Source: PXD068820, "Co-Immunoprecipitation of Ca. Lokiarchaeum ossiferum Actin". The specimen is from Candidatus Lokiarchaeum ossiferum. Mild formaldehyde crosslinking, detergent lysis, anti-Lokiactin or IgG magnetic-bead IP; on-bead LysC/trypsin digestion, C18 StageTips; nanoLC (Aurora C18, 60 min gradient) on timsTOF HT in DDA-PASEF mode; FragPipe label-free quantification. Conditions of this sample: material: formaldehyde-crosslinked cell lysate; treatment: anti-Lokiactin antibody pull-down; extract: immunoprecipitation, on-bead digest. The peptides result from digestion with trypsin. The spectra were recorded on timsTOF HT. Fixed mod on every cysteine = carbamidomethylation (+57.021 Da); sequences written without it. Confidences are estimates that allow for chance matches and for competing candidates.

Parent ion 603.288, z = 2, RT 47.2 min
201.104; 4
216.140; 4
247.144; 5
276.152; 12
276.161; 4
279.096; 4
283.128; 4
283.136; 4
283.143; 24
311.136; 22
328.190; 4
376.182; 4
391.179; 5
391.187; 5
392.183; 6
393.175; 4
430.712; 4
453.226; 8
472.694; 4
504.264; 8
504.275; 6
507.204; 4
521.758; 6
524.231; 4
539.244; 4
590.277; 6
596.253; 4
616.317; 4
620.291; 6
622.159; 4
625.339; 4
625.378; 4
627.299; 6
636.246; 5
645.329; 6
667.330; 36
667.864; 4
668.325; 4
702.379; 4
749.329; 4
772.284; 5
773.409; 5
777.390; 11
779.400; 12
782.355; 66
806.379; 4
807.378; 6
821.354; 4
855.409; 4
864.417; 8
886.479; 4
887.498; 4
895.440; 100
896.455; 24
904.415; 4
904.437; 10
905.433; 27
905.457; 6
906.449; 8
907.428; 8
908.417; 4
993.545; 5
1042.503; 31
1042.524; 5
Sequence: YFIDYLDEK
Match confidence: secure
Mods: none
Formula: C58H80N10O18
Calculated monoisotopic mass: 1204.5652 Da
Backbone bonds with an ion: 7 of 8
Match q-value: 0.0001
Species: Candidatus Lokiarchaeum
Stretches of unproven order: E8-K9
Marked peaks: {"276.15": "y2", "279.10": "internal DY", "283.14": "a2", "311.14": "b2", "376.18": "internal FID", "391.18": "y3", "392.18": "internal IDY", "504.26": "y4", "507.20": "internal DYLD", "521.76": "y8²⁺", "539.24": "b4", "667.33": "y5", "782.36": "y6", "895.44": "y7", "1042.50": "y8"}